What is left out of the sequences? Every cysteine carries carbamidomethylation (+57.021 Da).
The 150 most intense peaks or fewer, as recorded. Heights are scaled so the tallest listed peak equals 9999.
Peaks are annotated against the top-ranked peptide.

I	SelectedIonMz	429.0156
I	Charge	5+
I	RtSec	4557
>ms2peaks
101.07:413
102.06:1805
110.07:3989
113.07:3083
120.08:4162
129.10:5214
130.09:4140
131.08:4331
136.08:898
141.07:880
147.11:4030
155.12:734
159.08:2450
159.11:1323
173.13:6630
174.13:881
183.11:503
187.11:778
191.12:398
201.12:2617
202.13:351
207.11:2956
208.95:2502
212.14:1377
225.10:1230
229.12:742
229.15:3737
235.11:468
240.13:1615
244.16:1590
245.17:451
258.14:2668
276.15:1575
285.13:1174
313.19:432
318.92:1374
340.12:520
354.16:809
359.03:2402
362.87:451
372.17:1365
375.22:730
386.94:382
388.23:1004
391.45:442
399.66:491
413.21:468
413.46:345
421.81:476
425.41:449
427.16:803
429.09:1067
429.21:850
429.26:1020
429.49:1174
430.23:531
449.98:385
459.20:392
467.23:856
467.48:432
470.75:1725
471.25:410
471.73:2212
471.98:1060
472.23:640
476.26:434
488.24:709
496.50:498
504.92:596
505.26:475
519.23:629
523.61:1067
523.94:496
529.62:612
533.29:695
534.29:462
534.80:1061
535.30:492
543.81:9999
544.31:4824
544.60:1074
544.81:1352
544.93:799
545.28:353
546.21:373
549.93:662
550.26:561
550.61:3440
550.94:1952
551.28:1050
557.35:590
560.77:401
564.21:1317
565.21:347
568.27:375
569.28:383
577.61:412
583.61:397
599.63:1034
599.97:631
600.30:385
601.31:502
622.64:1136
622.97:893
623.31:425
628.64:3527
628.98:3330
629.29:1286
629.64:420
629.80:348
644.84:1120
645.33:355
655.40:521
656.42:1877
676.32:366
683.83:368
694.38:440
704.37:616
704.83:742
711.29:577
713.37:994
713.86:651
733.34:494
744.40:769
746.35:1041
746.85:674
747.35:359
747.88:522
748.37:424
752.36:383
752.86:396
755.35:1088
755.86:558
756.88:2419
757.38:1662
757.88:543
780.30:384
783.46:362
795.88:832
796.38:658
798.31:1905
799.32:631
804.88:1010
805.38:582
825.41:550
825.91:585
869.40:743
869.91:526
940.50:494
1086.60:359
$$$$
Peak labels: 147.11 -> y1+ +K; 276.15 -> y2+ +E; 375.22 -> y3+ +V; 476.26 -> y4+ +T; 533.29 -> y5+ +G; 1086.60 -> y9+; 543.81 -> y9++; 362.87 -> y9+++; 601.31 -> y10++ +D; 644.84 -> y11++ +S; 713.37 -> y12++ +H; 756.88 -> y13++ +S; 504.92 -> y13+++; 825.41 -> y14++ +H; 550.61 -> y14+++; 599.63 -> y15+++ +F; 628.64 -> y16+++ +S; 159.08 -> b2+ +GT; 258.14 -> b3+ +V; 629.29 -> b6+ +SFH; 285.13 -> b8+++ +SH; 804.88 -> b14++; 622.64 -> b17+++ +GTV; 129.10 -> y1-H2O+; 130.09 -> y1-NH3+; 388.23 -> y7-H2O++; 534.80 -> y9-H2O++; 747.88 -> y13-H2O++; 141.07 -> b2-H2O+; 240.13 -> b3-H2O+; 519.23 -> b10-H2O++; 795.88 -> b14-H2O++; 131.08 -> a2+; 425.41 -> prec-H2O^5; 159.11 -> int(VS-CO); 173.13 -> int(TV-CO); 183.11 -> int(TV-H2O); 187.11 -> int(VS); 201.12 -> int(TV); 207.11 -> int(SF-CO); 225.10 -> int(HS); 235.11 -> int(SF); 340.12 -> int(HSD); 354.16 -> int(SFH-H2O); 372.17 -> int(SFH); 427.16 -> int(SHSD); 459.20 -> int(SFHS); 102.06 -> immonium E; 110.07 -> immonium H; 120.08 -> immonium F; 174.13 -> int(TV-CO) M+1; 202.13 -> int(TV) M+1; 505.26 -> y13+++ M+1; 535.30 -> y9-H2O++ M+1; 544.31 -> y9++ M+1; 544.81 -> y9++ M+2; 550.94 -> y14+++ M+1; 551.28 -> y14+++ M+2; 599.97 -> y15+++ M+1; 600.30 -> y15+++ M+2; 622.97 -> b17+++ M+1; 623.31 -> b17+++ M+2; 628.98 -> y16+++ M+1; 713.86 -> y12++ M+1; 748.37 -> y13-H2O++ M+1; 757.38 -> y13++ M+1; 757.88 -> y13++ M+2; 805.38 -> b14++ M+1; 825.91 -> y14++ M+1
ID: GTVSFHSHSDHRFLGTVEK, 99%
Modified residues: none
Elemental formula: C94H141N29O29
Monoisotopic mass: 2140.0450 Da
Bond coverage: 14 of 18
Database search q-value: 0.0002
Taxon: Homo sapiens
Measured neutral mass: 2140.042 Da

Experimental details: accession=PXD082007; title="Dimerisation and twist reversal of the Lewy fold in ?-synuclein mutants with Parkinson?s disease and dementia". This one is from Homo sapiens. The sample: material: brain; extract: sarkosyl-insoluble fraction; method: label-free LC-MS/MS, Q Exactive Plus. The protein sample was treated with trypsin for digestion. Fragmentation was carried out by HCD.